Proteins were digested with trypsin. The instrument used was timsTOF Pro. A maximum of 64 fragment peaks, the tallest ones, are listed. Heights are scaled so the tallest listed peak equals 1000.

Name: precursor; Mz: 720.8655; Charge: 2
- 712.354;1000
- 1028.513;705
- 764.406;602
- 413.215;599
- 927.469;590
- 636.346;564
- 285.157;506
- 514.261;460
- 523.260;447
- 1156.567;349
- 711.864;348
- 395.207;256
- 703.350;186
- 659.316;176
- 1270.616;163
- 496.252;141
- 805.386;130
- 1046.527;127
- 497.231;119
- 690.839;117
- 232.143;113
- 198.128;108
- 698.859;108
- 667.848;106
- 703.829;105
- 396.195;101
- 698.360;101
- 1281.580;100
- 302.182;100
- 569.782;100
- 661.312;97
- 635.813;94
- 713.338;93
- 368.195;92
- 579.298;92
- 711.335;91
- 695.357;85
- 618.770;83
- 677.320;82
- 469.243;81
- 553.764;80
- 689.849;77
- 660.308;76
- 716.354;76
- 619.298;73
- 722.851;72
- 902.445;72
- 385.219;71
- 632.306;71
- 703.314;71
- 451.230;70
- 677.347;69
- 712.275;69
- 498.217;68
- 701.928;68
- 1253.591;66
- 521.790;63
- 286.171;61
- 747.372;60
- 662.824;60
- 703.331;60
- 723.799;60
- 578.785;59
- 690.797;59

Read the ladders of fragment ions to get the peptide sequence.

Neutral mass 1439.716 Da (precursor m/z 720.8655, 2+).

y-ion ladder, read starting at the C-terminus, from H2O plus a proton (19.018):
y2 232.143: +213.125 = perhaps G + R, or N + V (order unknown)
y3 395.207: +163.064 = Y
y4 523.260: +128.053 = Q
y5 636.346: +113.086 = L/I
y6 764.406: +128.060 = Q
y7 927.469: +163.063 = Y
y8 1028.513: +101.044 = T
y9 1156.567: +128.054 = Q
y10 1270.616: +114.049 = N
MH+ - last y ion: 170.11 = perhaps A + V, or G + L/I (order unknown)

b ions read from the N-terminal end; the starting point is a proton (1.007):
b2 285.157: +284.150 = perhaps Q + R (order unknown)
b3 413.215: +128.058 = Q
b4 514.261: +101.046 = T
b5 677.320: +163.059 = Y
b6 805.386: +128.066 = Q
b8 1046.527: +241.141 = perhaps L/I + Q (order unknown)
Going from the last b ion to the whole peptide (MH+ minus water): 376.19 = an unresolved gap

That gives (170.11 Da)NQTYQLQY(213.125 Da); these steps do not settle the rest. Mass does not tell L from I, so L stands for either.

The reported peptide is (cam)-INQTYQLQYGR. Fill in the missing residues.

The gap of 170.11 is (cam)-I, calculated 170.106.
The gap of 213.125 is GR, calculated 213.123.
The whole peptide comes to 1439.716 Da, against 1439.716 measured.

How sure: good, 90%
Fragment annotation: 232.14 is y2 | 285.16 is b2 | 385.22 is a3 | 395.21 is y3 | 396.20 is b3-NH3 | 413.22 is b3 | 496.25 is b4-H2O | 497.23 is b4-NH3 | 514.26 is b4 | 523.26 is y4 | 569.78 is y9-H2O 2+ | 578.79 is y9 2+ | 635.81 is y10 2+ | 636.35 is y5 | 659.32 is b5-H2O | 660.31 is b5-NH3 | 677.32 is b5 | 711.86 is parent-H2O 2+ | 712.35 is parent-NH3 2+ | 747.37 is y6-NH3 | 764.41 is y6 | 805.39 is b6 | 927.47 is y7 | 1028.51 is y8 | 1046.53 is b8 | 1156.57 is y9 | 1253.59 is y10-NH3 | 1270.62 is y10